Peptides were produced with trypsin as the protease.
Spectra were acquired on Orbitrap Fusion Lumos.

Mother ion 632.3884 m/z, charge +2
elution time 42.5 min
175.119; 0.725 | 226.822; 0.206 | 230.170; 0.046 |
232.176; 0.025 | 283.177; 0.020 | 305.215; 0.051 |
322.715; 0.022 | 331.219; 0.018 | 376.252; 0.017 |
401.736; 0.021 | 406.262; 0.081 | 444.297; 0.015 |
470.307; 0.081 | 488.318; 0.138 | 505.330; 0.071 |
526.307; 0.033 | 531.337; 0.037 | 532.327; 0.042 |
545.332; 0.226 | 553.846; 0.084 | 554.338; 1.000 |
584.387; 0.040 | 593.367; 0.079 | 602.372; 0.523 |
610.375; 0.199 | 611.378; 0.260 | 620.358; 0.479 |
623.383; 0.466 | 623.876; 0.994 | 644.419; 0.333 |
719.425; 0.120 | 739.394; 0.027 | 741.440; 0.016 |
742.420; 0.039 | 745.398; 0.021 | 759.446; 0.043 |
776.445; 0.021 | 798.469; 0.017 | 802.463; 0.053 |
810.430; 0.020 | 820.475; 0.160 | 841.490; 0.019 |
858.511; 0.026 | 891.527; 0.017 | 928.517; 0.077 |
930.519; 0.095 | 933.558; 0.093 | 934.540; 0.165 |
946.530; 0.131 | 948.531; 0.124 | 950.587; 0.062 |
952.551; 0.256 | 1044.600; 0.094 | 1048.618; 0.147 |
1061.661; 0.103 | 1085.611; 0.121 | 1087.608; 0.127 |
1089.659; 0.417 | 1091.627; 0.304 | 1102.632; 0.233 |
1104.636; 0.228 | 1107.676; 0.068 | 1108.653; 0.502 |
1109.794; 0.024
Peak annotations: 175.119 -> y1; 331.219 -> y2; 644.419 -> y5; 322.715 -> y5++; 759.446 -> y6; 858.511 -> y7; 406.262 -> b1; 505.330 -> b2; 620.358 -> b3; 719.425 -> b4; 820.475 -> b5; 933.558 -> b6; 1089.659 -> b7; 545.332 -> b7++; 741.440 -> y6-H2O; 742.420 -> y6-NH3; 841.490 -> y7-NH3; 802.463 -> b5-H2O; 1061.661 -> a7; 623.383 -> parent-H2O++; 623.876 -> parent-NH3++; 470.307 -> internal-VTIR; 305.215 -> tag ion
Rank 1: [+304.2071]-TVDVTIRR
P(correct): 99%
PTMs: a TMTpro tag on the N-terminus
Monoisotopic mass: 1262.7631 Da
Precursor error: -0.7 ppm
Matched intensity: 45%
Bonds covered: 7 of 7
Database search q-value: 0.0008